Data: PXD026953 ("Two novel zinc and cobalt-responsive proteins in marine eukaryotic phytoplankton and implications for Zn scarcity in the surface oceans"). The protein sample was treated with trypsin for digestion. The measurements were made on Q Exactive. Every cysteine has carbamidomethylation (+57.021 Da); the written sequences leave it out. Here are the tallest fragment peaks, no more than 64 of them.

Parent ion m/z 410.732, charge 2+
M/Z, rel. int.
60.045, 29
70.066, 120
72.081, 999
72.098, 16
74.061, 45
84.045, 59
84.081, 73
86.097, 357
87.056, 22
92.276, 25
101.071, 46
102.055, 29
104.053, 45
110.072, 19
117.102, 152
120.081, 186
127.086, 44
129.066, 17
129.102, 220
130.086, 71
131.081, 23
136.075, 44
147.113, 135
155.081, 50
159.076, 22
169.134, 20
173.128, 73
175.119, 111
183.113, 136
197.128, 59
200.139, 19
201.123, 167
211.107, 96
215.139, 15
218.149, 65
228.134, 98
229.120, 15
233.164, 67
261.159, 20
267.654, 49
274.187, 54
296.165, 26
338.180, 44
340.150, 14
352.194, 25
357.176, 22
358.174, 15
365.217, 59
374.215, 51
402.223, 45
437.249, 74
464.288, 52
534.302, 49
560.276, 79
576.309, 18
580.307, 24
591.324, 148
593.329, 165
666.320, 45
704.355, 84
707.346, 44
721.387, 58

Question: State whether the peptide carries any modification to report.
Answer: None.

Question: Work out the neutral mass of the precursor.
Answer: 819.449 Da, the result of (m/z minus 1.00728) times 2.

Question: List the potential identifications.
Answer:
* VQEVFAK - 0.99

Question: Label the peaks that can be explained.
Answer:
V immonium: 72.081
y1-H2O: 129.102
F immonium: 120.081
y2-NH3: 201.123
y5: 593.329
y1: 147.113
b2: 228.134
b2-NH3: 211.107
y6-NH3: 704.355
K-NH3 immonium: 84.081
y1-NH3: 130.086
y2: 218.149
y3: 365.217
E-H2O immonium: 84.045
y6: 721.387
y4: 464.288
Q immonium: 101.071
E immonium: 102.055
y6-H2O(2+): 352.194
b3: 357.176
a2: 200.139
internal-EV: 229.120
b3-NH3: 340.150